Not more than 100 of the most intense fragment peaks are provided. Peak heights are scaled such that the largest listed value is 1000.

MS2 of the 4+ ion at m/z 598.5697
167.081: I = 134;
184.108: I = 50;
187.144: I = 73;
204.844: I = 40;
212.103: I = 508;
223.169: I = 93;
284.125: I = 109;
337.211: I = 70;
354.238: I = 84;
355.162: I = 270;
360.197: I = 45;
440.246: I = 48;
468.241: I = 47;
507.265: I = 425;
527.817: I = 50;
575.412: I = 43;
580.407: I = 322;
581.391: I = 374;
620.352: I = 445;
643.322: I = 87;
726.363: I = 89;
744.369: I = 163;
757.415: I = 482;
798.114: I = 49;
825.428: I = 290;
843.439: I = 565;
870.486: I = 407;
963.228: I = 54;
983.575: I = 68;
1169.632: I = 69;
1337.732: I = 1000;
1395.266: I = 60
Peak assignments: 360.197: y3 +QGR, 507.265: y4 +F, 620.352: y5 +I, 757.415: y6 +H, 870.486: y7 +L, 983.575: y8 +I, 527.817: y9(2+) +A, 1169.632: y10 +D, 1337.732: y12 +PA, 643.322: b6, 744.369: b7 +T, 843.439: b8 +V, 726.363: b7-18, 825.428: b8-18, 187.144: a2, 184.108: int(PN-28), 212.103: int(PN), 284.125: int(PAD), 355.162: int(PADA)
Possible peptides:
#1 LTFSHGTVPNPADAILHIFQGR	very strong, 99%
Elemental formula: C109H167N31O30
Calculated mass: 2390.2495 Da
Mass error: +0.1 ppm
Intensity explained: 79%
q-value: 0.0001
Stretches of unproven order: L1-G6, P9-N10, P11-A12, Q20-R22

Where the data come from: Taxon: Nitrososphaera viennensis EN76. Recorded for this sample: strain: EN76; material: cells; treatment: copper limitation (TETA chelator); time: 13 days; extract: TRIzol protein extract. The sample was digested using trypsin. Analysis was carried out on Q Exactive Plus. Note that fragments of known charge are reported as if singly charged.